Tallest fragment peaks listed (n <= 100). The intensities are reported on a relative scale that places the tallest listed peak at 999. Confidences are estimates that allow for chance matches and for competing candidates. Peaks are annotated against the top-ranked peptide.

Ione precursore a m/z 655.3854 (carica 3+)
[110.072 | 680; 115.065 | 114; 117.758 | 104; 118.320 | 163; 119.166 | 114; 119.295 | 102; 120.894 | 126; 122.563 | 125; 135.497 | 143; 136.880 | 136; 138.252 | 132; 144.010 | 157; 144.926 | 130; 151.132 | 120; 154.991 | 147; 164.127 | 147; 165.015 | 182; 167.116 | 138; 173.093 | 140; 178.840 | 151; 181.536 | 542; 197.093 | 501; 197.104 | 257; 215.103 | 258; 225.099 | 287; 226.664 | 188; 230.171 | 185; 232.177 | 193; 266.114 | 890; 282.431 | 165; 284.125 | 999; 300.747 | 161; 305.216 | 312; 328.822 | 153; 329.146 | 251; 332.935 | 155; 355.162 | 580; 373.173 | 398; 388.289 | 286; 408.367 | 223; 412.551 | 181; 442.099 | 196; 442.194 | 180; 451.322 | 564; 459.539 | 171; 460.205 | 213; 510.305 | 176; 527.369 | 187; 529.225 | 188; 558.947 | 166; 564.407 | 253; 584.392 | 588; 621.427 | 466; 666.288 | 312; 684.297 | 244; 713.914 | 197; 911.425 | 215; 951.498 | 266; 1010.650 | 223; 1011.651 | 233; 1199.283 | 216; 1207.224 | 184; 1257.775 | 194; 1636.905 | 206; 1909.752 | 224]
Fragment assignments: b3-H2O = 284.125 | imm. H = 110.072 | y5^2 = 584.392 | b4-H2O = 355.162 | y1 = 451.322 | b2-H2O = 197.093 | y3 = 621.427 | b4 = 373.173 | b7-H2O = 666.288 | whole tag = 305.216 | internal-SH = 225.099 | b2 = 215.103 | internal-SH-CO = 197.104 | y2 = 564.407 | b7 = 684.297 | b9 = 911.425 | b5 = 460.205 | b6-H2O = 529.225 | y4^2 = 527.369 | b5-H2O = 442.194
Candidate: [Acetyl]-ATSASSHLNK[TMTpro]GIK[TMTpro], very high
Modifications: acetylation on the N-terminus, a TMTpro tag on K10 and a TMTpro tag on K13 | Elemental formula: C73[13C]14H148N20[15N]4O26 | Theoretical neutral mass: 1963.1348 Da | Precursor mass error: -0.2 ppm | Bond coverage: 9 of 12 | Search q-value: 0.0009 | Taxon: Mus musculus | Order not shown by the fragments: A1-T2, S3-A4, S6-H7

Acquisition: Sample from Mus musculus. Sample conditions: strain: Ts65Dn x B6C3F1 offspring; material: cerebral cortex synaptic fraction; extract: Triton-insoluble synaptic fraction. Digestion: trypsin. Instrument of acquisition: Orbitrap Fusion.